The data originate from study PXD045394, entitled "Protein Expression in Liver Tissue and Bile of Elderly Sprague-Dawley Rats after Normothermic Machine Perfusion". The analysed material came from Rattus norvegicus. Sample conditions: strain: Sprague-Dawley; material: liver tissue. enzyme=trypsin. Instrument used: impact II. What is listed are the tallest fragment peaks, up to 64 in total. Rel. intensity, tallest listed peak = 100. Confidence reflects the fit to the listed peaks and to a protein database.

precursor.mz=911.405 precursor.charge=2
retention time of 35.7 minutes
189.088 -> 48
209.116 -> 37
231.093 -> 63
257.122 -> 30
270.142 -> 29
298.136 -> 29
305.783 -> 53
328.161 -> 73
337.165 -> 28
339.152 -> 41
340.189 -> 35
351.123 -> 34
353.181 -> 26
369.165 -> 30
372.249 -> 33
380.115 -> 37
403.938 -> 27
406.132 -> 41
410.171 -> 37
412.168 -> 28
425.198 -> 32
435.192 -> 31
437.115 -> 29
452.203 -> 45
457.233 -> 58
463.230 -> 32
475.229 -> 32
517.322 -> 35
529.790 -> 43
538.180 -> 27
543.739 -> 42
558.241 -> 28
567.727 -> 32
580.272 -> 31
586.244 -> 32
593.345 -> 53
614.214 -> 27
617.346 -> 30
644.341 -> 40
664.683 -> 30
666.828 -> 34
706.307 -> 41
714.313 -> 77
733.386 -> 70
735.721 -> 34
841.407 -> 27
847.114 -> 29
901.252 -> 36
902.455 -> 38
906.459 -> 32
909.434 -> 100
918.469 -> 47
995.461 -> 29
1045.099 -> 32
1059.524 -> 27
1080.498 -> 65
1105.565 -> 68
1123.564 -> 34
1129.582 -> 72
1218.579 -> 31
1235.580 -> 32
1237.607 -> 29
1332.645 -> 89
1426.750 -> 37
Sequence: TEDGSPSTELVSGASDNR
P(correct): 0.60
Measured neutral mass: 1820.795 Da
Assignments: {"666.828": "y13(2+)", "706.307": "y7", "918.469": "y9", "1218.579": "y12-17", "1235.580": "y12", "1332.645": "y13"}